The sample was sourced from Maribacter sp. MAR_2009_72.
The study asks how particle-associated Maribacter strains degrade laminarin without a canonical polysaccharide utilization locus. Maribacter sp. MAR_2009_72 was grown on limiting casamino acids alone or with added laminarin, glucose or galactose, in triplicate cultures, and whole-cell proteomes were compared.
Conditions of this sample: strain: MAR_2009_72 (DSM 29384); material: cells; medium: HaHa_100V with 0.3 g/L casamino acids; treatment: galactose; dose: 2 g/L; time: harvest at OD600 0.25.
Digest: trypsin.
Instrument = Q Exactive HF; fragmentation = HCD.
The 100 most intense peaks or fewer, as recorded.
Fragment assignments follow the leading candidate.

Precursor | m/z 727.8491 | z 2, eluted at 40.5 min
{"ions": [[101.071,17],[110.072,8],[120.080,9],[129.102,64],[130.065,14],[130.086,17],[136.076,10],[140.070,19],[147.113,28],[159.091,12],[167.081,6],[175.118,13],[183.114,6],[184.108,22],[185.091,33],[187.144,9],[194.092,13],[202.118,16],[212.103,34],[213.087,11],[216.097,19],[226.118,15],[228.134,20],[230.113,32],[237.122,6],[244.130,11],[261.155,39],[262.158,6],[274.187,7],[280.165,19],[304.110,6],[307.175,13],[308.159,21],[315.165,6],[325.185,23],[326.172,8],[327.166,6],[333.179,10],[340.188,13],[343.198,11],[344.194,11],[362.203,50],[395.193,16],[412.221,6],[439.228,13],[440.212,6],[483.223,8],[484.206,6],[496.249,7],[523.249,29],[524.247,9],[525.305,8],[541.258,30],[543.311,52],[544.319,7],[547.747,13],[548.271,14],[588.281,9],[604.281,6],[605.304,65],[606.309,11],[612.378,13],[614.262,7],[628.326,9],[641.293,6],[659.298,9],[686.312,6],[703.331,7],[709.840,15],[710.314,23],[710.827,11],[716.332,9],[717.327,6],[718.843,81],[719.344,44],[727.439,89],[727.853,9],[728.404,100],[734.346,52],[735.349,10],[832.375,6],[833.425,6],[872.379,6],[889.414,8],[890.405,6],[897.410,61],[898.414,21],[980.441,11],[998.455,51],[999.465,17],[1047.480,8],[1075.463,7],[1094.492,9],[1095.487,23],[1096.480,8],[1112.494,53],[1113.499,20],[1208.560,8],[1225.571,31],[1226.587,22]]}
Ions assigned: 147.113 [y1], 261.155 [y2], 362.203 [y3], 605.304 [y5], 734.346 [y6], 897.410 [y7], 998.455 [y8], 1112.494 [y9], 1225.571 [y10], 230.113 [b2], 343.198 [b3], 129.102 [y1-H2O], 130.086 [y1-NH3], 244.130 [y2-NH3], 344.194 [y3-H2O], 588.281 [y5-NH3], 716.332 [y6-H2O], 980.441 [y8-H2O], 1094.492 [y9-H2O], 547.747 [y9-H2O²⁺], 1208.560 [y10-NH3], 212.103 [b2-H2O], 213.087 [b2-NH3], 325.185 [b3-H2O], 326.172 [b3-NH3], 439.228 [b4-H2O], 440.212 [b4-NH3], 541.258 [b5-NH3], 832.375 [b7-H2O], 101.071 [a1], 202.118 [a2], 718.843 [precursor-H2O²⁺], 727.853 [precursor²⁺], 216.097 [internal NT], 228.134 [internal LN], 136.076 [Y immonium], 159.091 [W immonium], 262.158 [y2+i], 606.309 [y5+i], 719.344 [precursor-H2O²⁺+i], 735.349 [y6+i], 898.414 [y7+i], 999.465 [y8+i], 1113.499 [y9+i]
Candidate sequences: {"QTLNTYEGWTNK": "99%"}
Modified residues: none; Theoretical neutral mass: 1453.6838 Da; Mass error: -0.1 ppm; Intensity explained: 56%; From protein: S-adenosylmethionine:tRNA ribosyltransferase-isomerase (queA, A0A1H4JHN1); Observed mass: 1453.684 Da